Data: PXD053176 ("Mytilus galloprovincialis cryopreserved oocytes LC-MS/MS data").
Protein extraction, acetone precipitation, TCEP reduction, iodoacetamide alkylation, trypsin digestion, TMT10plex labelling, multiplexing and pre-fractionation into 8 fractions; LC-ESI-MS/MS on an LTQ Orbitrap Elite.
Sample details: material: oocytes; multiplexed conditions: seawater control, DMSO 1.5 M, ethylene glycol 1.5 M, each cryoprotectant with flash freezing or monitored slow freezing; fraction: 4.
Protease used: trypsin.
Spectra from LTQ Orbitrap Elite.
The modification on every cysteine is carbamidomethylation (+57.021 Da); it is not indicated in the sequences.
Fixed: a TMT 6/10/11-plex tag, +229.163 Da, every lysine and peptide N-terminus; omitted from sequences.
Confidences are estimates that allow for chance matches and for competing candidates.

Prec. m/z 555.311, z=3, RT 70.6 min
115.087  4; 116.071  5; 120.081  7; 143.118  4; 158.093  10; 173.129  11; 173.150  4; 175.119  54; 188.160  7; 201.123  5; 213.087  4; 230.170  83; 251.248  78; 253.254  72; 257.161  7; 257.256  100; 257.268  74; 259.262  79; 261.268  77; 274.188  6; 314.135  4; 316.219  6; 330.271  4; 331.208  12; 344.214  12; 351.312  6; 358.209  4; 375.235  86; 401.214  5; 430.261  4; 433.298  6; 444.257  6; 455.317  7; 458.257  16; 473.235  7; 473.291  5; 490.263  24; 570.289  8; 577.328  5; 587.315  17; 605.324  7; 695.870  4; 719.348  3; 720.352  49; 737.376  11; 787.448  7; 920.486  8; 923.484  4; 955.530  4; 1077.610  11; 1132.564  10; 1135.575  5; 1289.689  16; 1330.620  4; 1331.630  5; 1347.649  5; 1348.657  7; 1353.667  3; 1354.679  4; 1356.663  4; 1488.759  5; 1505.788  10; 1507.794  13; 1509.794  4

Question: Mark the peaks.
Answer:
F immonium 120.081
y1-NH3 158.093
y1 175.119
intact tag 230.170
y2-NH3 257.161
y2 274.188
internal PN[+0.9840]T 314.135
a1 316.219
b1 344.214
y3-NH3 358.209
y3 375.235
a2 430.261
b2 458.257
y4-NH3 473.235
y4 490.263
y5-NH3 570.289
a3 577.328
y5 587.315
b3 605.324
b8^2 695.870
b4 720.352
b5 1077.610
b7 1289.689

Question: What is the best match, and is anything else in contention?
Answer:
1) NNFDKPN[+0.9840]TVR: 0.99

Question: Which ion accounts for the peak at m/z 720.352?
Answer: m/z 720.352 is labelled b4, which refers to the first 4 residues (NNFD), charge 1+.

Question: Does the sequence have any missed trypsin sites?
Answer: Count: 0.

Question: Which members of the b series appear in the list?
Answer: b1, b2, b3, b4, b5, b7 and b8.

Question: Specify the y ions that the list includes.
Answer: y1, y2, y3, y4 and y5.